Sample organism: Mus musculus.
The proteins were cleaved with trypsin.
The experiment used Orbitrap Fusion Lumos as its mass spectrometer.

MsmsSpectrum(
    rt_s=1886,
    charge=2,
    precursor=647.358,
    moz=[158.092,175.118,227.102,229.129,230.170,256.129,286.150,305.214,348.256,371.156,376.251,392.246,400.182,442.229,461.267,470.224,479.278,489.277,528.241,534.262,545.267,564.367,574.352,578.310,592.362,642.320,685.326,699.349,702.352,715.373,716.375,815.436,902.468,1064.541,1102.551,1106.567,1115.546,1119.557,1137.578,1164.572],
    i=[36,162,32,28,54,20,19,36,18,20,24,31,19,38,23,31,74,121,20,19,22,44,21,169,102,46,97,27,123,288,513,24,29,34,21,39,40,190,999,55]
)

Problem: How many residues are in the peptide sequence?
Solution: Its length is 10 residues.

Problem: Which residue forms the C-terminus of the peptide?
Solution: Arginine (R).

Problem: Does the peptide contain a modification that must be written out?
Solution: Yes, it has a TMTpro tag on the N-terminus.

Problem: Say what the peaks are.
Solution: y1 (175.118) | y7 (702.352) | b3 (592.362) | y7-NH3 (685.326) | b2 (479.278) | a3 (564.367) | y1-NH3 (158.092) | cleaved tag (305.214) | b1 (392.246) | y9 (902.468) | y8 (815.436) | b2-H2O (461.267) | b3-H2O (574.352) | internal PAS (256.129) | internal PASGSQ (528.241) | y2-NH3 (286.150) | internal PASGS (400.182) | y5 (534.262)

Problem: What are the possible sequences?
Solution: (+304.21)-SSIPASGSQR
How sure: confident

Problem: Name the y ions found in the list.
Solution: y1, y5, y7, y8 and y9.

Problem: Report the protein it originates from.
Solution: G2 and S phase-expressed protein 1 (Gtse1, Q8R080), residues 339 to 348.